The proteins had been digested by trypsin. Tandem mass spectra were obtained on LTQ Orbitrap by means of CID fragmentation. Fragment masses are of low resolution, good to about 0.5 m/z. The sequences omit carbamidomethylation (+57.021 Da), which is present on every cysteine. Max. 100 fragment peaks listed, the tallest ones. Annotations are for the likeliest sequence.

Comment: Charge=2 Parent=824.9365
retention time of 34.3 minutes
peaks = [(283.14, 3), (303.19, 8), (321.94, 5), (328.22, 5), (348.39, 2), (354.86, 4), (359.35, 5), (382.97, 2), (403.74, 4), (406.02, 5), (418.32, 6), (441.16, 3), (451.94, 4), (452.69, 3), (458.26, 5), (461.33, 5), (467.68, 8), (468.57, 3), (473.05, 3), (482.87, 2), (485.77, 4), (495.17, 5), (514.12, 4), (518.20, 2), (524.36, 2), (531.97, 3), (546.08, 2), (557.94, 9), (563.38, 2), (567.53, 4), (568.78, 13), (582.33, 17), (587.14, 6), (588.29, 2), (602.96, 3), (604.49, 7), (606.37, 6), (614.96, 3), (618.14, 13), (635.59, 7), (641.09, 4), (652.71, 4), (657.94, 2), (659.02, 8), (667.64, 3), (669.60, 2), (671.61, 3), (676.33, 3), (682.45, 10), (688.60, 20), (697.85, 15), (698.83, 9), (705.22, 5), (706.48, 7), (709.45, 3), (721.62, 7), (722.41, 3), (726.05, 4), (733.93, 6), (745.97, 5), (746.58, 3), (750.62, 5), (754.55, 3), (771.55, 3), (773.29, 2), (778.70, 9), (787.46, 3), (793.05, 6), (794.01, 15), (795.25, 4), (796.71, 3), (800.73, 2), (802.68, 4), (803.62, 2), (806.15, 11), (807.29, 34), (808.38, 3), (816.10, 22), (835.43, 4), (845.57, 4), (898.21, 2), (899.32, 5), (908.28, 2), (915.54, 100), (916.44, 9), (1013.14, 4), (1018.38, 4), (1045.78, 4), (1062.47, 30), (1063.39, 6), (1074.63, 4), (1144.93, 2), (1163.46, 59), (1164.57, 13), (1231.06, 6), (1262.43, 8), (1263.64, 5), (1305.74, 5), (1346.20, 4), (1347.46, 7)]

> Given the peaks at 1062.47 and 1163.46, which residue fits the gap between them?
Between the peaks lies a gap of 100.99, matching threonine (T), for which the residue mass is 101.05.

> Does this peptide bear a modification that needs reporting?
No, there is none to report.

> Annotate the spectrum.
303.19 y2 +RK, 618.14 y5 +AED, 705.22 y6 +S, 915.54 y8 +PL, 1062.47 y9 +F, 1163.46 y10 +T, 582.33 y10++, 688.60 y12++ +LV, 587.14 b6, 816.10 prec-H2O++, 588.29 b6 iso1, 916.44 y8 iso1, 1063.39 y9 iso1, 1164.57 y10 iso1

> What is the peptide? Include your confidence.
SADLVTFPLSAEDRK
Conf.: very strong, 99%
Lower-ranked matches: none close

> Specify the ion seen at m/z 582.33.
At m/z 582.33 the ion is y10++, which denotes the last 10 residues (TFPLSAEDRK), charge 2+.